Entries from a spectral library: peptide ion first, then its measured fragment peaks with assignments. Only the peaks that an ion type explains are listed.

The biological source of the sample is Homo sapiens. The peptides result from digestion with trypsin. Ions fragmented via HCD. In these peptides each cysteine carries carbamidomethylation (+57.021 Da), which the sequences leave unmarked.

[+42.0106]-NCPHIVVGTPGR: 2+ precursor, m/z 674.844
235.119	26	internal PH
299.080	20	b2-18
312.165	20	y3-17
317.091	18	b2
329.191	22	y3
348.201	11	internal PHI
468.272	33	y9^2
487.260	33	y5
516.802	68	y10^2
551.201	28	b4
586.329	27	y6
596.817	14	y11^2
664.284	16	b5
665.833	57	parent-18^2
685.396	74	y7
763.348	21	b6
798.477	49	y8
935.543	17	y9
1032.591	100	y10
Posterior probability: 99%